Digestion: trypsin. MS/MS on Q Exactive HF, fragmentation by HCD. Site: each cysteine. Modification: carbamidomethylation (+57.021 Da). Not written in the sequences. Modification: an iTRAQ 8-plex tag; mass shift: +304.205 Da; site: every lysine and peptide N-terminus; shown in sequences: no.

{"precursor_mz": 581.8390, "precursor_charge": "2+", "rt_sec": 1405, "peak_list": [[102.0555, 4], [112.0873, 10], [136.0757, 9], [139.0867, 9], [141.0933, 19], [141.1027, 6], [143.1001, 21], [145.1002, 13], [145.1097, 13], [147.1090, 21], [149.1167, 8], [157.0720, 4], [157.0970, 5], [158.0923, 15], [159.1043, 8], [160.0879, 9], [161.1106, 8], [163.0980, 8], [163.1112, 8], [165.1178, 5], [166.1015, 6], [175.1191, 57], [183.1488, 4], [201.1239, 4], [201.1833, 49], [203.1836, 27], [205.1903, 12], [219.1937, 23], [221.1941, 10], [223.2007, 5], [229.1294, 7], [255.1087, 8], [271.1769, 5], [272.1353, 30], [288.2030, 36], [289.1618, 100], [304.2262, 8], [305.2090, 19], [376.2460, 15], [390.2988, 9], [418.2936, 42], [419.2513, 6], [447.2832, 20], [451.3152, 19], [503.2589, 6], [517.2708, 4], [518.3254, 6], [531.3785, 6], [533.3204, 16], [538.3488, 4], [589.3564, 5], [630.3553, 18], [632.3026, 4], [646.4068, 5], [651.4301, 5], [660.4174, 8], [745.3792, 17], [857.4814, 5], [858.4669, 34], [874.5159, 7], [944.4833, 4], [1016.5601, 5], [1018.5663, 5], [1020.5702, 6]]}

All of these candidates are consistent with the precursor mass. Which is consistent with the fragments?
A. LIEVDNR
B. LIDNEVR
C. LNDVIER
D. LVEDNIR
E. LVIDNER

The answer is A. How many b and y ions does each candidate match? 9 for A, 7 for B, 3 for C, 6 for D and 3 for E.

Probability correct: 90%
Assignments: 175.1191 (y1) | 289.1618 (y2) | 503.2589 (y4) | 632.3026 (y5) | 745.3792 (y6) | 418.2936 (b1) | 531.3785 (b2) | 660.4174 (b3) | 874.5159 (b5) | 158.0923 (y1-NH3) | 272.1353 (y2-NH3) | 390.2988 (a1) | 102.0555 (imm E) | 112.0873 (imm R-NH3) | 305.2090 (whole tag)